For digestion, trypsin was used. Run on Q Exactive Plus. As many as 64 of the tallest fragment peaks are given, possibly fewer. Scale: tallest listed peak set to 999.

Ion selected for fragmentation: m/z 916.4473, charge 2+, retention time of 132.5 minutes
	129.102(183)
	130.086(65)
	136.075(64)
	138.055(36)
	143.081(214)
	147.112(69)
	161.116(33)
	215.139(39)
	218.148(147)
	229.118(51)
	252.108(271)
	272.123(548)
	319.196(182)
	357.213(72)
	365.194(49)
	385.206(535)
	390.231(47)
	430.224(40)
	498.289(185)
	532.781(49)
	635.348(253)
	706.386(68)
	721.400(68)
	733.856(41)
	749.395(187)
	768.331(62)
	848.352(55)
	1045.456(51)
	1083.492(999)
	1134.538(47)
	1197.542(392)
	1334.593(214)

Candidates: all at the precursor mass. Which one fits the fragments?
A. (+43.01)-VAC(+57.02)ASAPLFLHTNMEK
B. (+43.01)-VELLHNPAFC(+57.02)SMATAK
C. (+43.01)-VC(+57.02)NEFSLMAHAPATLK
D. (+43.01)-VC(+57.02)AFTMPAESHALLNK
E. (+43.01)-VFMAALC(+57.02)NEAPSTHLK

(+43.01)-VELLHNPAFC(+57.02)SMATAK, labeled B. The b and y ion matches total 2 for A, 15 for B, 2 for C, 2 for D and 3 for E.

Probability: 0.90
Peaks accounted for: {"1083.492": "y10+", "272.123": "b2+", "385.206": "b3+", "1197.542": "y11+", "252.108": "internal HN", "635.348": "b5+", "1334.593": "y12+", "143.081": "b1+", "749.395": "b6+", "498.289": "b4+", "129.102": "y1-H2O+", "319.196": "y3+", "218.148": "y2+", "357.213": "a3+", "147.112": "y1+", "721.400": "a6+", "130.086": "y1-NH3+", "768.331": "y7+", "532.781": "b9++", "365.194": "internal LHN", "390.231": "y4+"}